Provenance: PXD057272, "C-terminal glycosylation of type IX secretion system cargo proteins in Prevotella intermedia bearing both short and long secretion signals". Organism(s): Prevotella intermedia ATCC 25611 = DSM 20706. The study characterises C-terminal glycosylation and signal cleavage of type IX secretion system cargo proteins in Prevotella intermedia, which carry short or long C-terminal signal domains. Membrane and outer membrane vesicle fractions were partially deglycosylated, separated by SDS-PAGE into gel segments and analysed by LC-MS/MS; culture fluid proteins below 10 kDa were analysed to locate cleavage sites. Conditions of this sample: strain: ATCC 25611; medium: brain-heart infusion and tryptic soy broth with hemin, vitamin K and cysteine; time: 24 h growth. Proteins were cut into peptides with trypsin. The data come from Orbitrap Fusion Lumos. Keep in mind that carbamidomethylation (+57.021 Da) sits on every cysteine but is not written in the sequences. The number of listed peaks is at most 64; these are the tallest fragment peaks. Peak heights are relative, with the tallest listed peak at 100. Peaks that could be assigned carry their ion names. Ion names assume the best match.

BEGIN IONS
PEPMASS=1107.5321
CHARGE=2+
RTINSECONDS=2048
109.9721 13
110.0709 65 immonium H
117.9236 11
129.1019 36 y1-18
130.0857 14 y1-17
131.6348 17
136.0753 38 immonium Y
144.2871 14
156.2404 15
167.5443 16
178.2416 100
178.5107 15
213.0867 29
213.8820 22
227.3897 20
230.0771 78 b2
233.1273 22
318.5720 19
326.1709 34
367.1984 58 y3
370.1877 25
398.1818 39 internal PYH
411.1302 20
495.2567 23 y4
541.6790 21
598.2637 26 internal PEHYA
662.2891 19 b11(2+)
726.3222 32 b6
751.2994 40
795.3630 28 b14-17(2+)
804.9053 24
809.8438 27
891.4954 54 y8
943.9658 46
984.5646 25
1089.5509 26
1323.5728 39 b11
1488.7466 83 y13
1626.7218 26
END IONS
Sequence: DNVPYHPEHYAPVSLQGYK (90%)
Formula: C102H144N26O30 | Monoisotopic mass: 2213.0542 Da | Precursor mass error: -2.0 ppm | Share of listed intensity explained: 50% | Residues the ladder does not order: D1-N2, V3-H6, P7-A11, P12-L15, G17-K19